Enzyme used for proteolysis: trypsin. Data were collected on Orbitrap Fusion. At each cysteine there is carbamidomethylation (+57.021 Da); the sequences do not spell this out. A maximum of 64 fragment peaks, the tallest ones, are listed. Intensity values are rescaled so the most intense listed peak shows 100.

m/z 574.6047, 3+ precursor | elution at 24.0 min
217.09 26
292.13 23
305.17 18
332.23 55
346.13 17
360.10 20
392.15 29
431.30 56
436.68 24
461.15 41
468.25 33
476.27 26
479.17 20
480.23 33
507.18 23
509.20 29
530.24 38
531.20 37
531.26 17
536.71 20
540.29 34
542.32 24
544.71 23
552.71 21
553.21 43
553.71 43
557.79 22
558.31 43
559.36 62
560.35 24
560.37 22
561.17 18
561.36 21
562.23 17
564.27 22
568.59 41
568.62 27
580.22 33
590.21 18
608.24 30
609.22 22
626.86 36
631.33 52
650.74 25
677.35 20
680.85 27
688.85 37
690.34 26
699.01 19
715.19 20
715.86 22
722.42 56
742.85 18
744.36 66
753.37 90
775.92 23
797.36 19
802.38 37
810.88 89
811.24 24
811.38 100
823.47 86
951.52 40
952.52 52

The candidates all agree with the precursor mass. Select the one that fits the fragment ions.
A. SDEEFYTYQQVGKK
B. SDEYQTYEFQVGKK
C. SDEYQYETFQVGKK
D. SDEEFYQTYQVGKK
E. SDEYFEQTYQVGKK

Answer: D
Match counts for b and y ions: 8 for A, 3 for B, 3 for C, 10 for D and 7 for E.

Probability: 0.95
Labelled peaks: 332.23 [y3]; 431.30 [y4]; 461.15 [b4]; 476.27 [y8²⁺]; 542.32 [y5-NH3]; 557.79 [y9²⁺]; 559.36 [y5]; 568.59 [parent-H2O³⁺]; 590.21 [b5-H2O]; 631.33 [y10²⁺]; 722.42 [y6]; 823.47 [y7]; 951.52 [y8]